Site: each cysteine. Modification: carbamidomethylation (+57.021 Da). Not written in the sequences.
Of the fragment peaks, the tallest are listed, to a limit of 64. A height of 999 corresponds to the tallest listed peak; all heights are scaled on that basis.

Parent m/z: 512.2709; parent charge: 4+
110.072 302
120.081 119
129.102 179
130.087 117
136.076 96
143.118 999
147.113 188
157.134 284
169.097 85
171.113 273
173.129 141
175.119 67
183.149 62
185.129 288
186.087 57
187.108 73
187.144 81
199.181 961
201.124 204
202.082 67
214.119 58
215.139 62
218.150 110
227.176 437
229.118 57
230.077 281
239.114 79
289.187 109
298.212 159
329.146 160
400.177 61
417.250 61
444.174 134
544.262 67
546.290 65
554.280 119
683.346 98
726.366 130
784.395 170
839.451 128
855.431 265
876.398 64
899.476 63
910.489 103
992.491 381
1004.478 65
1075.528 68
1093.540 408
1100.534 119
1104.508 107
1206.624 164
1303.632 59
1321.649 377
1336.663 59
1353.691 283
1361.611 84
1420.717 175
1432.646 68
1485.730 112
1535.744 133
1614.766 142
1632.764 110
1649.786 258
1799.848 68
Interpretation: LLAVNDVDITHATHEQAAK (99%)
PTMs: none
Elemental formula: C88H144N26O30
Share of listed intensity explained: 77%
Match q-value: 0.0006
Neutral mass: 2045.054 Da
Residues whose order the peaks leave open: none
Fragment ions: Imm-H (110.072) | y1-H2O (129.102) | y1-NH3 (130.087) | int AV-CO (143.118) | y1 (147.113) | int LA-CO (157.134) | int AV (171.113) | int LA (185.129) | int IT-CO (187.144) | a2 (199.181) | y2-NH3 (201.124) | int ND-CO (202.082) | int VN (214.119) | int IT (215.139) | y2 (218.150) | b2 (227.176) | int DI (229.118) | int ND (230.077) | int TH (239.114) | y3 (289.187) | b3 (298.212) | int VND (329.146) | y4 (417.250) | int NDVD (444.174) | y5 (546.290) | y6 (683.346) | y7 (784.395) | y8 (855.431) | y9 (992.491) | y10-H2O (1075.528) | y10 (1093.540) | y11 (1206.624) | y12-H2O (1303.632) | y12 (1321.649) | y13 (1420.717) | y14 (1535.744) | y15-NH3 (1632.764) | y15 (1649.786)

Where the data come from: Species listed for the study: Spodoptera frugiperda and Trichoplusia ni. Experimental condition: strain: Sf21; material: cells; extract: tryptic peptides, high pH reversed-phase prefractionated; method: MaxQuant Andromeda peak list, HCD FTMS. Proteolytic enzyme: trypsin. Processing: isotope clusters collapsed and converted to charge 1; other peaks left as measured.